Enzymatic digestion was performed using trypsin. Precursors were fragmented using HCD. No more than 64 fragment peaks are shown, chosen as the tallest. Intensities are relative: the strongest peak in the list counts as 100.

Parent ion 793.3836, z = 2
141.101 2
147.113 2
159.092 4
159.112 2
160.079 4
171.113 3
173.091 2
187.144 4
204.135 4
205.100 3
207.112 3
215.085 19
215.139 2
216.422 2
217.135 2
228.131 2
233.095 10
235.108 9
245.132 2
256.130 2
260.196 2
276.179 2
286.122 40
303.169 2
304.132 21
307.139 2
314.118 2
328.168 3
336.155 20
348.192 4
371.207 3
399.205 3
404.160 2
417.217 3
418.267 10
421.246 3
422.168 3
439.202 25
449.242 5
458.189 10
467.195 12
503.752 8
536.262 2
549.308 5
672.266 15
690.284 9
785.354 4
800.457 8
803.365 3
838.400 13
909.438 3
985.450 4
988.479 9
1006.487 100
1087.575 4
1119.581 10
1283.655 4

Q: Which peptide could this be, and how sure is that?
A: {"MTAYLPASSDMTIGK": "high"}

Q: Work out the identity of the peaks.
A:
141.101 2 ?
147.113 2 y1
159.092 4 ?
159.112 2 ?
160.079 4 ?
171.113 3 internal IG
173.091 2 internal TA
187.144 4 internal TI-CO
204.135 4 y2
205.100 3 a2
207.112 3 internal AY-CO
215.085 19 b2-H2O
215.139 2 internal TI
216.422 2 ?
217.135 2 ?
228.131 2 ?
233.095 10 b2
235.108 9 internal AY
245.132 2 ?
256.130 2 internal PAS
260.196 2 ?
276.179 2 ?
286.122 40 b3-H2O
303.169 2 ?
304.132 21 b3
307.139 2 ?
314.118 2 ?
328.168 3 ?
336.155 20 internal TAY
348.192 4 internal AYL
371.207 3 ?
399.205 3 ?
404.160 2 ?
417.217 3 ?
418.267 10 y4
421.246 3 ?
422.168 3 ?
439.202 25 a4
449.242 5 internal TAYL
458.189 10 internal PASSD
467.195 12 b4
503.752 8 y10 2+
536.262 2 ?
549.308 5 y5
672.266 15 ?
690.284 9 ?
785.354 4 ?
800.457 8 ?
803.365 3 ?
838.400 13 y8
909.438 3 y9
985.450 4 ?
988.479 9 y10-H2O
1006.487 100 y10
1087.575 4 ?
1119.581 10 y11
1283.655 4 ?

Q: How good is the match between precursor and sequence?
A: Calculated m/z 793.3837 implies an error of -0.1 ppm.

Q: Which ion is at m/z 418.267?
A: The annotation at m/z 418.267 is y4, which stands for the last 4 residues (TIGK), charge 1+.